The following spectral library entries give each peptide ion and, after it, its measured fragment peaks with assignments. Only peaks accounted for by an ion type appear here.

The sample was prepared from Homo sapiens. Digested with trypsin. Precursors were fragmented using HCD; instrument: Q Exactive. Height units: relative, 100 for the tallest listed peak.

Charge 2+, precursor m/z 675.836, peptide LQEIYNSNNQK
129.103 / 11% y1-H2O+
136.076 / 8% Imm-Y
147.113 / 12% y1+
225.125 / 23% b2-NH3+
242.151 / 100% b2+
258.110 / 5% int. QE
354.168 / 4% b3-NH3+
371.194 / 67% b3+
456.282 / 13% a4+
484.279 / 5% b4+
503.260 / 4% y4+
590.295 / 18% y5+
610.287 / 10% y10-H2O++
704.336 / 33% y6+
850.371 / 5% y7-NH3+
867.400 / 77% y7+
980.486 / 34% y8+
1092.498 / 12% y9-NH3+
1109.531 / 88% y9+
Chance of being right: 99%

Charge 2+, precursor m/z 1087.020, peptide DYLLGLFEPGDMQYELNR
120.081 / 4% Imm-F
175.119 / 4% y1+
251.102 / 5% a2+
277.154 / 5% int. YL
279.097 / 27% b2+
284.195 / 3% int. LLG
289.162 / 3% y2+
392.182 / 34% b3+
402.243 / 3% y3+
505.266 / 9% b4+
534.293 / 4% a5+
562.288 / 24% b5+
675.370 / 15% b6+
694.350 / 5% y5+
822.424 / 3% b7+
933.466 / 3% b8-H2O+
951.483 / 4% b8+
953.447 / 11% y7+
1068.465 / 4% y8+
1222.552 / 100% y10+
1351.592 / 28% y11+
1498.666 / 41% y12+
1611.731 / 4% y13+
1668.758 / 19% y14+
Chance of being right: 99%